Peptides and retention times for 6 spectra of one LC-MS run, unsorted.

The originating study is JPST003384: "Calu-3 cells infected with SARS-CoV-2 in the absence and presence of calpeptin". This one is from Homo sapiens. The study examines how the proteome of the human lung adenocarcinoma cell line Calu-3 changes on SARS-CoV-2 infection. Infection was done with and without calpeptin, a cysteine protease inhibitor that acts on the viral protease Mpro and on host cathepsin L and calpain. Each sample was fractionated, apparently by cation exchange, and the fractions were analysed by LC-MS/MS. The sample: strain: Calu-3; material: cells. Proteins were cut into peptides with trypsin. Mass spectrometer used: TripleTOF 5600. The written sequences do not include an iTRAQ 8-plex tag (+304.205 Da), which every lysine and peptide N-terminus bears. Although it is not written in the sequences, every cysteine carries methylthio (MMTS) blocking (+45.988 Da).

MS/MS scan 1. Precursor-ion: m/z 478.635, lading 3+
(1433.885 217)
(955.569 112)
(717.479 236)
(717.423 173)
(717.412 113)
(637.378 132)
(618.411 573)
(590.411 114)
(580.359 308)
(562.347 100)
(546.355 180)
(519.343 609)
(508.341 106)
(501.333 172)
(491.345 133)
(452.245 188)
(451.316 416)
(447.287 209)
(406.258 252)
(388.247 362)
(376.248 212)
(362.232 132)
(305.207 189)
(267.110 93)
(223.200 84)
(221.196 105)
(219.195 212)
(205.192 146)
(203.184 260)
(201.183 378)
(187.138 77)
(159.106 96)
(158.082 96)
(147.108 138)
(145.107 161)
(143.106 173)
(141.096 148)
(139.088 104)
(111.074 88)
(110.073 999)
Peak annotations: 451.316 [y1 +K]; 580.359 [y2 +E]; 717.423 [y3 +H]; 406.258 [b1 +T]; 519.343 [b2 +L]; 618.411 [b3 +V]; 717.479 [b4 +V]; 562.347 [y2-H2O]; 501.333 [b2-H2O]; 491.345 [a2]; 590.411 [a3]; 1433.885 [parent]; 267.110 [int HE]; 110.073 [immonium H]; 111.074 [immonium H isotope]
Best candidate: TLVVHEK, 0.99
RT (min): 28.8

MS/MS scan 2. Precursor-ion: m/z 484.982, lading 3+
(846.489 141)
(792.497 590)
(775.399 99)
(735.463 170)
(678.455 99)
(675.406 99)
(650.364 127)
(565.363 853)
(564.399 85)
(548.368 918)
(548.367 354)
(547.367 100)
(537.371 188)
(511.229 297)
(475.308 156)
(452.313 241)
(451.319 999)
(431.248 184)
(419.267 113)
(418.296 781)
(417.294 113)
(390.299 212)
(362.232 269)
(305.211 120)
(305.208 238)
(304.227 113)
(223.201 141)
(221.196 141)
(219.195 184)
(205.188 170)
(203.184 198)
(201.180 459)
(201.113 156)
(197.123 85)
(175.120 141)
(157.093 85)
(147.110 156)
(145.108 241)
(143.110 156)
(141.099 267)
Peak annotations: 451.319 [y1 +K]; 548.368 [y2 +P]; 418.296 [b1 +L]; 565.363 [b2 +F]; 678.455 [b3 +I]; 735.463 [b4 +G]; 792.497 [b5 +G]; 390.299 [a1]; 537.371 [a2]; 305.211 [cleaved tag]
Best candidate: LFIGGIPK, 0.99
RT (min): 46.7

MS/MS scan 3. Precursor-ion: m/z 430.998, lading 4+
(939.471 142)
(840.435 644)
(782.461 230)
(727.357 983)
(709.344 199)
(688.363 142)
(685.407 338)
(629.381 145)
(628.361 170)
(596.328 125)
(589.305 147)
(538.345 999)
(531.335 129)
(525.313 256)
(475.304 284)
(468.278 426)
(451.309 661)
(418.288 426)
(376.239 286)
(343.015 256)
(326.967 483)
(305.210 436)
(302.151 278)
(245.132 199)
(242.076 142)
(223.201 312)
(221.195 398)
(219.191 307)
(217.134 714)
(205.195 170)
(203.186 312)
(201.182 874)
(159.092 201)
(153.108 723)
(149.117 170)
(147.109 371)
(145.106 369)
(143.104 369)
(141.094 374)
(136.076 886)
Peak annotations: 451.309 [y1 +K]; 538.345 [y2 +S]; 685.407 [y3 +F]; 782.461 [y4 +P]; 468.278 [b1 +Y]; 727.357 [b4 +GSD]; 840.435 [b5 +I]; 709.344 [b4-H2O]; 136.076 [immonium Y]; 305.210 [cleaved tag]
Best candidate: YGSDIVPFSK, 0.99
RT (min): 42.5

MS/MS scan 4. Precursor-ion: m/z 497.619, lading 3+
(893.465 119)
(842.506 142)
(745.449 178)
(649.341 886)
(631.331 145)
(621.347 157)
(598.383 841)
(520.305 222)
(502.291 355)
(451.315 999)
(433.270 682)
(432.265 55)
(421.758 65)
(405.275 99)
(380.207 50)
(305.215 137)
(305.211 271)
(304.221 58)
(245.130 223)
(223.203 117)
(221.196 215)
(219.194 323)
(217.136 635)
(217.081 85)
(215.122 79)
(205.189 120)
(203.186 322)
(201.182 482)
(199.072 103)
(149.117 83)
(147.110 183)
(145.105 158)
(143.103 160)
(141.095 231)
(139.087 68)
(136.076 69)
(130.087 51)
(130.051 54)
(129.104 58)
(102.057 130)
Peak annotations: 451.315 [y1 +K]; 598.383 [y2 +F]; 745.449 [y3 +F]; 842.506 [y4 +P]; 421.758 [y4 2+]; 433.270 [b1 +Q]; 520.305 [b2 +S]; 649.341 [b3 +E]; 893.465 [b5 +PF]; 502.291 [b2-H2O]; 631.331 [b3-H2O]; 405.275 [a1]; 621.347 [a3]; 199.072 [int SE-H2O]; 217.081 [int SE]; 245.130 [int PF]; 305.211 [cleaved tag]
Best candidate: QSEPFFK, 0.99
RT (min): 36.5

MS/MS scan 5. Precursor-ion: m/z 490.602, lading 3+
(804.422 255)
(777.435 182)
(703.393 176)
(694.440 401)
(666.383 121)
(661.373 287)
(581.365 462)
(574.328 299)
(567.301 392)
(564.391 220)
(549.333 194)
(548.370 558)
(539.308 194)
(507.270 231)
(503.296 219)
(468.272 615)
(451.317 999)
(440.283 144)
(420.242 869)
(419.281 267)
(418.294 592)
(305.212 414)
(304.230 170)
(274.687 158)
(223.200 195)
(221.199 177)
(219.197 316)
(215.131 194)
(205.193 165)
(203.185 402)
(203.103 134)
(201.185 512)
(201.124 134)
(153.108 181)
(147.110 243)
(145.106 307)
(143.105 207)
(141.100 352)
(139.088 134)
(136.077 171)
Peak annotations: 503.296 [y4]; 574.328 [y5 +A]; 804.422 [y7 +TE]; 420.242 [b1 +D]; 567.301 [b2 +F]; 666.383 [b3 +V]; 539.308 [a2]; 305.212 [cleaved tag]
Best candidate: DFVTEALQSR, 0.95
RT (min): 43.6

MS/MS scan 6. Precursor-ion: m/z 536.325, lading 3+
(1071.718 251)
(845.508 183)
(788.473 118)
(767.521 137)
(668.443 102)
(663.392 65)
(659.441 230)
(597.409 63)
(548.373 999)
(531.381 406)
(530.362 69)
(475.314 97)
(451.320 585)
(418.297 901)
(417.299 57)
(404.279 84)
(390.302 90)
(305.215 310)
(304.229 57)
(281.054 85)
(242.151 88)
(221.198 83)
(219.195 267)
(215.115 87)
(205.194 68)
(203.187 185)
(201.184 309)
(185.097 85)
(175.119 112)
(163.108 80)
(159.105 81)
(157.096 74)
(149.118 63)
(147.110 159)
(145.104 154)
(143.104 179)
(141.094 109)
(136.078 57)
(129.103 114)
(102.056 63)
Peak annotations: 451.320 [y1 +K]; 548.373 [y2 +P]; 663.392 [y3 +D]; 418.297 [b1 +I]; 531.381 [b2 +L]; 659.441 [b3 +Q]; 788.473 [b4 +E]; 845.508 [b5 +G]; 530.362 [y2-H2O]; 390.302 [a1]; 129.103 [int GV-CO]; 157.096 [int GV]; 242.151 [int LQ]; 102.056 [immonium E]; 305.215 [cleaved tag]
Best candidate: ILQEGVDPK, 0.99
RT (min): 38.2